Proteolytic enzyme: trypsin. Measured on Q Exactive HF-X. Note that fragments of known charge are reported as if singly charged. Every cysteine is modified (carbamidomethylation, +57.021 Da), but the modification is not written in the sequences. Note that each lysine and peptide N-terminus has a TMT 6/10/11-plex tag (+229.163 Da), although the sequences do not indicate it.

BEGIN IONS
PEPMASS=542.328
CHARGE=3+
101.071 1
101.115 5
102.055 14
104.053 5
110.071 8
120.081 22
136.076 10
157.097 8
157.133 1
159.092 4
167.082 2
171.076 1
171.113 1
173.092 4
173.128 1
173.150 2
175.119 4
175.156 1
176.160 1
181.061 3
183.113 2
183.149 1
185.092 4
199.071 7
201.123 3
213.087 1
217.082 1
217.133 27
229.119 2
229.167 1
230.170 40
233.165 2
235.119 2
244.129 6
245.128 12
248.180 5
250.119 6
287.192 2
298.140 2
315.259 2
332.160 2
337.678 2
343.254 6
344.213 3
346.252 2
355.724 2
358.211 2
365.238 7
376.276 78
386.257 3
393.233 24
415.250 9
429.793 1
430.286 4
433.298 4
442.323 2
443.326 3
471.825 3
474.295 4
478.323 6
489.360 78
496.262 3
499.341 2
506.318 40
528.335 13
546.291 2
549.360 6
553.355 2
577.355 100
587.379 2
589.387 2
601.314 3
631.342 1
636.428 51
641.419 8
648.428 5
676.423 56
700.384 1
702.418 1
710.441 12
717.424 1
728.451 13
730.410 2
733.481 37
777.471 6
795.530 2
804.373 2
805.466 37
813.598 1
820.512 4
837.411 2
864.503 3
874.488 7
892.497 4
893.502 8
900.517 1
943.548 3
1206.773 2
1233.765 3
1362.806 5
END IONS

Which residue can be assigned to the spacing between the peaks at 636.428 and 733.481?
Between the peaks lies a gap of 97.053, matching proline (P), for which the residue mass is 97.053.

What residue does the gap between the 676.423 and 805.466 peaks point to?
The spacing of 129.043 matches glutamate (E), whose residue mass is 129.043.

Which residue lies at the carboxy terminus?
That is lysine (K).

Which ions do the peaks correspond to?
376.28,y1
489.36,y2
636.43,y3
733.48,y4
820.51,y5
393.23,b1
506.32,b2
577.36,b3
676.42,b4
805.47,b5
892.50,b6
874.49,b6-H2O
365.24,a1
478.32,a2
549.36,a3
648.43,a4
777.47,a5
864.50,a6
157.10,int. SP-CO
167.08,int. SP-H2O
171.11,int. AV
185.09,int. SP
199.07,int. ES-H2O
201.12,int. VE-CO
217.08,int. ES
217.13,int. PF-CO
229.12,int. VE
245.13,int. PF
332.16,int. SPF
358.21,int. PFL
102.06,E immonium
120.08,F immonium
136.08,Y immonium
230.17,whole tag

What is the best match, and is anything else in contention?
YLAVESPFLK - 99%

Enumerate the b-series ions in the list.
b1, b2, b3, b4, b5 and b6.